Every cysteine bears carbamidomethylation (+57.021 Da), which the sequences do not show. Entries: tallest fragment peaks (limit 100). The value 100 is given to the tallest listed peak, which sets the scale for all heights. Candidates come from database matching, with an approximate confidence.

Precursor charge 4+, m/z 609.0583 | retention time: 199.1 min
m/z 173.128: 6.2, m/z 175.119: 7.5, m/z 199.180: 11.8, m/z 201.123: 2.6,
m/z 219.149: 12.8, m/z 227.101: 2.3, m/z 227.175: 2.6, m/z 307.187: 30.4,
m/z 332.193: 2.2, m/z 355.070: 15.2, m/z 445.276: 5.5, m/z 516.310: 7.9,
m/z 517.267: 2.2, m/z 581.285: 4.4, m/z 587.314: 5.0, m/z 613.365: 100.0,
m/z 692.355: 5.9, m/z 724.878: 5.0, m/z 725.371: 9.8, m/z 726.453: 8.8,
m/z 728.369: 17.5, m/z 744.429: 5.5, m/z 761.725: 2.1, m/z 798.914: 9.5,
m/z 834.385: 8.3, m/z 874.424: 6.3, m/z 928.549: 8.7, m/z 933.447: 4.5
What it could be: {"MKVECSVVTSDWDGIIPALNAK": "fairly high, 90%"}
PTMs: only the fixed ones | Calculated mass: 2432.2080 Da | Share of listed intensity explained: 59% | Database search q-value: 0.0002 | Source protein: L-arginine ABC transporter-periplasmic binding subunit (artJ, Q88R52) | Organism: Pseudomonas putida | Neutral mass: 2432.204 Da | Order taken from the database: M1-V7, T9-I15, N20-K22
Annotation: 613.365 y6, 307.187 y6²⁺, 199.180 int. II-CO, 726.453 y7, 834.385 b7, 516.310 y5, 445.276 y4, 933.447 b8, 201.123 y2-NH3, 227.175 int. II, 332.193 y3

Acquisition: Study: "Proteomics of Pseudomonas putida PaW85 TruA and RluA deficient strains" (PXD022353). Organism: Pseudomonas putida KT2440. Recorded for this sample: strain: PaW85 (KT2440 isogenic); material: whole cells; genotype: wild type; medium: M9 glucose + casamino acids; time: mid-log phase. Protease for the digest: trypsin. Instrument = LTQ Orbitrap XL.